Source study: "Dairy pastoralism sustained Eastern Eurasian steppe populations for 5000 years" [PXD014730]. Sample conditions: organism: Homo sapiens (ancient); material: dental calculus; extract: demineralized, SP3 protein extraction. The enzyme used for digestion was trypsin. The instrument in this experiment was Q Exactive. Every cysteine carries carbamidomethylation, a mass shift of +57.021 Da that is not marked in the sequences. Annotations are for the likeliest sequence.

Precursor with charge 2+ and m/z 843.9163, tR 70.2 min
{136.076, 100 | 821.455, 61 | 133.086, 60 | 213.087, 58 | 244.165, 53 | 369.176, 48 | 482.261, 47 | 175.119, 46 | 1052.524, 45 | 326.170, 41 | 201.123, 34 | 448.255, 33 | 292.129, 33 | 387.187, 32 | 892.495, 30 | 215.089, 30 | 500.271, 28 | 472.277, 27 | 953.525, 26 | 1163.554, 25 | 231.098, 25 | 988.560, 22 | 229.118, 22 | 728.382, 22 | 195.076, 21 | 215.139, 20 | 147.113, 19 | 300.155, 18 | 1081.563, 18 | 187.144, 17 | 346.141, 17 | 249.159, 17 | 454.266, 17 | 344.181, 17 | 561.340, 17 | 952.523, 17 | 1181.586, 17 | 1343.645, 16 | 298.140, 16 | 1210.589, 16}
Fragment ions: {"147.11": "y1", "244.17": "y2", "448.26": "y4", "561.34": "y5", "821.46": "y7", "892.50": "y8", "1052.52": "y9", "1343.65": "y11", "231.10": "b2", "344.18": "b3", "1163.55": "y10-NH3", "213.09": "b2-H2O", "326.17": "b3-H2O", "187.14": "int. TI-CO", "215.14": "int. TI", "292.13": "int. YQ", "136.08": "immonium Y"}
Best hit: ETIYQCAPYIGFPK
Match confidence: near certain
Formula: C79H115N17O22S; Theoretical neutral mass: 1685.8123 Da; Mass error: +3.4 ppm; Matched intensity: 50%; Bonds covered: 9 of 13; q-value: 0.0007